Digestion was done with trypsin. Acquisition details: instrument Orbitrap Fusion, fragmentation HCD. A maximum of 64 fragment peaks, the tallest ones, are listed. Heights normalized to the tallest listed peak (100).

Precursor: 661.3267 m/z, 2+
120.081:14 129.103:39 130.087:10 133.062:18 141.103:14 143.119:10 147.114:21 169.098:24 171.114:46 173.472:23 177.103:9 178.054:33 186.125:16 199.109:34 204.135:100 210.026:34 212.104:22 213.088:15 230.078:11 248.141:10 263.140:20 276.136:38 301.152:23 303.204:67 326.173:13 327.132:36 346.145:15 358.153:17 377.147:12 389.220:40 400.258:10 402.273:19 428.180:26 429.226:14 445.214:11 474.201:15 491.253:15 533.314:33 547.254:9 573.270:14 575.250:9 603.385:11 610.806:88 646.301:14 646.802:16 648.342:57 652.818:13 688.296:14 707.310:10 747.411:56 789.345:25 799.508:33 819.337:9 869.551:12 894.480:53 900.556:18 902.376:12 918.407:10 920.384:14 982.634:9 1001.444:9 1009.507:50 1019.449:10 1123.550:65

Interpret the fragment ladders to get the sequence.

With m/z 661.3267 and charge 2+, the precursor has a neutral mass of 1320.639 Da.

y ladder, read from the C-terminal end, beginning with water plus a proton (19.018):
y1 147.114: +128.096 = K
y2 204.135: +57.021 = G
y3 303.204: +99.069 = V
y4 402.273: +99.069 = V
y5 533.314: +131.041 = M
y6 648.342: +115.028 = D
y7 747.411: +99.069 = V
y8 894.480: +147.069 = F
y9 1009.507: +115.027 = D
y10 1123.550: +114.043 = N
Last y ion to whole peptide (MH+): 198.10 = a gap that may be P + T (this step gives no order)

In the b series, reading runs from the N-terminus and begins at a proton (1.007):
b2 199.109: +198.102 = a gap that may be P + T (this step gives no order)
b4 428.180: +229.071 = a gap that may be D + N (this step gives no order)
b5 575.250: +147.070 = F
b7 789.345: +214.095 = a gap that may be D + V (this step gives no order)
b8 920.384: +131.039 = M
b9 1019.449: +99.065 = V
Remaining mass between the last b ion and MH+ - H2O: 284.19 = a gap that may be K + R (this step gives no order)

The steps fix <198.102>NDFVDMVVGK, where a mass stands for residues that they leave open.

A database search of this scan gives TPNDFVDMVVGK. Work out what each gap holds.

Gap 198.102 -> TP (198.100)
Whole peptide: calculated 1320.638 Da, measured 1320.639.

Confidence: near certain, 99%
Fragment matches:
120.08  F immonium
129.10  y1-H2O
130.09  y1-NH3
147.11  y1
171.11  a2
186.13  y2-H2O
199.11  b2
204.14  y2
212.10  internal PN
230.08  internal ND
303.20  y3
327.13  internal PND
346.15  internal VDM
377.15  internal NDF
402.27  y4
428.18  b4
445.21  internal VDMV
474.20  internal PNDF
533.31  y5
547.25  a5
573.27  internal PNDFV
575.25  b5
610.81  y11++
648.34  y6
652.82  precursor-NH3++
688.30  internal PNDFVD
747.41  y7
789.35  b7
894.48  y8
902.38  b8-H2O
920.38  b8
1001.44  b9-H2O
1009.51  y9
1019.45  b9
1123.55  y10